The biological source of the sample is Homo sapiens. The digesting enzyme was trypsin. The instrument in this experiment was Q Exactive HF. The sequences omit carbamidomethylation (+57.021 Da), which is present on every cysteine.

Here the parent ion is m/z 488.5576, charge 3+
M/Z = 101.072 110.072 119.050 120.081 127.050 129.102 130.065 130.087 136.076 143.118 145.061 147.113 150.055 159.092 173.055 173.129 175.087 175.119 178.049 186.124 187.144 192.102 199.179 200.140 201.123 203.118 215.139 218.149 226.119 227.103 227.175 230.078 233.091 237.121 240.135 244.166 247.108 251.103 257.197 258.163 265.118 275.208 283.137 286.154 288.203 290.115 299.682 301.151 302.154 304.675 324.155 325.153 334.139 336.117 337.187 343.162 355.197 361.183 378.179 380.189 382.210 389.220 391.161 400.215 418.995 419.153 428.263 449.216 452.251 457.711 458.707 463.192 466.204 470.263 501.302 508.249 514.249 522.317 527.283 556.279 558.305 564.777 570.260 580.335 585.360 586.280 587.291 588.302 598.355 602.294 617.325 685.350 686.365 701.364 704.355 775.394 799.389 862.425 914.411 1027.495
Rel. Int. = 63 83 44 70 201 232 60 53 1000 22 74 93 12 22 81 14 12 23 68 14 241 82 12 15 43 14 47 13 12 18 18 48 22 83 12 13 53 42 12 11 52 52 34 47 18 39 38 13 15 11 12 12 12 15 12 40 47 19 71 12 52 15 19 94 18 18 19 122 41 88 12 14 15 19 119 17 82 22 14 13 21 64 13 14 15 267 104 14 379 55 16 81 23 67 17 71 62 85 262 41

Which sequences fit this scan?
GDYTLN(deam)NVHACAK
Probability correct: 95%

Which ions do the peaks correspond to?
110.072 → H immonium
129.102 → y(1)-H2O
130.087 → y(1)-NH3
136.076 → Y immonium
145.061 → a(2)
147.113 → y(1)
173.055 → b(2)
187.144 → internal-TL-CO
200.140 → y(2)-H2O
201.123 → y(2)-NH3
215.139 → internal-TL
218.149 → y(2)
230.078 → internal-N(deam)N
237.121 → internal-YT-CO
247.108 → internal-YT-H2O
265.118 → internal-YT
336.117 → b(3)
343.162 → internal-LN(deam)N
378.179 → y(3)
419.153 → b(4)-H2O
449.216 → y(4)
457.711 → y(8)++
466.204 → internal-N(deam)NVH
514.249 → y(9)++
564.777 → y(10)++
586.280 → y(5)
685.350 → y(6)
799.389 → y(7)
914.411 → y(8)
1027.495 → y(9)

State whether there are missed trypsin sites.
None.